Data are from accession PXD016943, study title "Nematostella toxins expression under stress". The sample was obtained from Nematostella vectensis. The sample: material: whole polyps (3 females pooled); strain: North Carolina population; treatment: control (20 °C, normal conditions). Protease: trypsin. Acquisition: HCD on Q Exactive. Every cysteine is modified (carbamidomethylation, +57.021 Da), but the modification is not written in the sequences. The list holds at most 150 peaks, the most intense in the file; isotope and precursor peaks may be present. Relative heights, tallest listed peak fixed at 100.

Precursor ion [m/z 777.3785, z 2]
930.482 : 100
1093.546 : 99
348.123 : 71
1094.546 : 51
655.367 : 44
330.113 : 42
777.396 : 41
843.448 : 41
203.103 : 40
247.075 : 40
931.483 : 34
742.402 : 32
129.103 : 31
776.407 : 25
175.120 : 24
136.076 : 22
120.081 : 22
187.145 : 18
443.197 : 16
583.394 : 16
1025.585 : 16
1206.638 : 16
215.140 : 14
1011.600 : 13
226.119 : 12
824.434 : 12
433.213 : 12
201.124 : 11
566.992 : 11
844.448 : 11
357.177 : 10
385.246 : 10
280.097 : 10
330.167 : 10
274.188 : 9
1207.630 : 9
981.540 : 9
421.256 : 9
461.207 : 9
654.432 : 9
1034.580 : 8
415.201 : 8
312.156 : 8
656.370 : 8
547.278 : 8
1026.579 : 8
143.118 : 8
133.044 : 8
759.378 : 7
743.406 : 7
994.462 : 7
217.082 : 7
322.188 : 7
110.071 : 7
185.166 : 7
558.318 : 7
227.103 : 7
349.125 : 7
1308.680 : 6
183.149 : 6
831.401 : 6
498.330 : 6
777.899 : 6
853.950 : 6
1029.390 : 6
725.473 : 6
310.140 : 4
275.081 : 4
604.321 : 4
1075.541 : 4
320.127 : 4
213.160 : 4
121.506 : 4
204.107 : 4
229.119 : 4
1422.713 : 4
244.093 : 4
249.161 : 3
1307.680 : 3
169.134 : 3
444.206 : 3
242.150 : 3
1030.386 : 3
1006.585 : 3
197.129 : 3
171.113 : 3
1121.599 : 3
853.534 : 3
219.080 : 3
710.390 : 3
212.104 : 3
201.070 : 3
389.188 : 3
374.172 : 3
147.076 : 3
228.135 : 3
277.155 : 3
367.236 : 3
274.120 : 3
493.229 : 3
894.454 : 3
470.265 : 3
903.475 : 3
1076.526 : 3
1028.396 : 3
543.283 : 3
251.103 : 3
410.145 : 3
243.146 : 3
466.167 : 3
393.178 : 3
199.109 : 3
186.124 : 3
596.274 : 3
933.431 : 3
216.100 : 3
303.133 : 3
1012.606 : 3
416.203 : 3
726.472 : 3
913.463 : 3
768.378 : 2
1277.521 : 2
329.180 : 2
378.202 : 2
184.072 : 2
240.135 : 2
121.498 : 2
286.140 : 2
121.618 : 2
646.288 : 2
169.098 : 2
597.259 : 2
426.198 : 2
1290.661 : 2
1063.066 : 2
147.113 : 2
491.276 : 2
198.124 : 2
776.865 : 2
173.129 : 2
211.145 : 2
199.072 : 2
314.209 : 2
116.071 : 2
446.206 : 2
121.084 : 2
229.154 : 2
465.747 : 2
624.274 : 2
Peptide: MDTLYSTSPHFVR
Confidence in the match: 99%
Theoretical neutral mass: 1552.7344 Da | Bonds covered: 12 of 12 | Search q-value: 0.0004 | Source protein: Myosin motor domain-containing protein (NEMVEDRAFT_v1g4553, A7RUF9) | Protein positions: 128-140 | Protein's organism: Nematostella vectensis | Measured neutral mass: 1552.742 Da | Termini: one end was not made by the enzyme | Order not shown by the fragments: none
Marked peaks: 175.120 -> y1+, 274.188 -> y2+, 421.256 -> y3+, 558.318 -> y4+, 655.367 -> y5+, 742.402 -> y6+, 843.448 -> y7+, 930.482 -> y8+, 465.747 -> y8++, 1093.546 -> y9+, 547.278 -> y9++, 1206.638 -> y10+, 1307.680 -> y11+, 1422.713 -> y12+, 247.075 -> b2+, 348.123 -> b3+, 461.207 -> b4+, 624.274 -> b5+, 913.463 -> y8-NH3+, 1075.541 -> y9-H2O+, 1076.526 -> y9-NH3+, 1290.661 -> y11-NH3+, 330.113 -> b3-H2O+, 443.197 -> b4-H2O+, 219.080 -> a2+, 320.127 -> a3+, 433.213 -> a4+, 596.274 -> a5+, 768.378 -> prec-H2O++, 187.145 -> int(TL-CO), 197.129 -> int(TL-H2O), 199.072 -> int(DT-H2O), 215.140 -> int(TL), 217.082 -> int(DT), 249.161 -> int(LY-CO), 251.103 -> int(YS), 277.155 -> int(LY), 286.140 -> int(TSP), 312.156 -> int(DTL-H2O), 330.167 -> int(DTL), 378.202 -> int(TLY), 493.229 -> int(DTLY), 110.071 -> Imm-H, 120.081 -> Imm-F, 136.076 -> Imm-Y, 121.084 -> Imm-F isotope, 349.125 -> b3+ isotope, 656.370 -> y5+ isotope, 743.406 -> y6+ isotope, 844.448 -> y7+ isotope, 931.483 -> y8+ isotope, 1094.546 -> y9+ isotope